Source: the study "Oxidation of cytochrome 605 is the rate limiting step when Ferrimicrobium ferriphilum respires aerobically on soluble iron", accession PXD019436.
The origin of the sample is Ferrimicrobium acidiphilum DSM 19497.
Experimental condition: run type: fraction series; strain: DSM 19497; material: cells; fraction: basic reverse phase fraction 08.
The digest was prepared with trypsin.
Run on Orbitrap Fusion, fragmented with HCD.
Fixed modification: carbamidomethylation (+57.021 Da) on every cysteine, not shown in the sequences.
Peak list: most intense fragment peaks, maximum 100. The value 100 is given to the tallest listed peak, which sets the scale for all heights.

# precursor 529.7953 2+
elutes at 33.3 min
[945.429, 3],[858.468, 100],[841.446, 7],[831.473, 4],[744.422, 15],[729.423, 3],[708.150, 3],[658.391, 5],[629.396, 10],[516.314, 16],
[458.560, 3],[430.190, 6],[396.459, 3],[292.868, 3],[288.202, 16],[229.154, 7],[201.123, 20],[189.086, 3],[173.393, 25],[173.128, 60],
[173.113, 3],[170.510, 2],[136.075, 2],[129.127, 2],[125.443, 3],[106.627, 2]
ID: TVNDILDLR
Estimated confidence: high
PTMs: none
Molecular formula: C45H79N13O16
Explained intensity: 76%
Cleavages seen: 5 of 8
From protein: DUF3501 family protein (FEAC_15370, A0A0D8FU05)
Residues: 6-14
Neutral mass: 1057.576 Da
Termini: one end was not made by the enzyme
Fragment matches: y2 (288.202), y4 (516.314), y5 (629.396), y6 (744.422), y7 (858.468), b2 (201.123), b4 (430.190), y7-NH3 (841.446), a2 (173.128)